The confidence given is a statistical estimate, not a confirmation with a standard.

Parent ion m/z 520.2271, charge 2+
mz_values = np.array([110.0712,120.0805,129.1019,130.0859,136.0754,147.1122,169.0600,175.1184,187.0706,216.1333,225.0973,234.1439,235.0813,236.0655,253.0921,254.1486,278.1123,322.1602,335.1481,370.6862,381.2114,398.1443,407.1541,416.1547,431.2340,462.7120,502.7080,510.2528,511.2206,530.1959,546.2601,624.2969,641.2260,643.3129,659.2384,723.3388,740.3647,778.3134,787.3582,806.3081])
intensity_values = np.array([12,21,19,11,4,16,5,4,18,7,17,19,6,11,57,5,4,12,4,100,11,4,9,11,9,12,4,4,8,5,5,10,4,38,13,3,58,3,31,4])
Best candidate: DHYNEFSK (secure)
Elemental formula: C46H62N12O16; Error: -1.0 ppm; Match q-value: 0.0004; From protein: Protein phosphatase inhibitor 2-like (LOC116294811, A0A6P8I0D8); Residues: 147-154
Marked peaks: b2 253.0921, y6 787.3582, immonium F 120.0805, y1-H2O 129.1019, y2 234.1439, a2 225.0973, y1 147.1122, b5 659.2384, immonium H 110.0712, y7^2 462.7120, y1-NH3 130.0859, y3 381.2114, b3 416.1547, y5 624.2969, internal YNE 407.1541, prec-H2O^2 511.2206, y2-H2O 216.1333, b2-H2O 235.0813, b4 530.1959, b5-H2O 641.2260, b6 806.3081, immonium Y 136.0754, b3-H2O 398.1443, y4 510.2528, internal YN 278.1123, a6 778.3134
Likely also present: EGIPPDQQR/2 at m/z 520.26, with y1 175.1184, b2 187.0706, y3 431.2340, y4 546.2601, y5 643.3129, y6 740.3647

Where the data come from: Material from Actinia fragacea was analysed. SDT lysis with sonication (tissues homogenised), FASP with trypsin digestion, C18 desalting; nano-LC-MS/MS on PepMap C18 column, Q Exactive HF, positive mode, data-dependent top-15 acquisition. The sample: extract: SDT buffer protein extract, trypsin digest. Cleavage enzyme: trypsin. The fragmentation method was HCD, and the measurements were made on Q Exactive HF.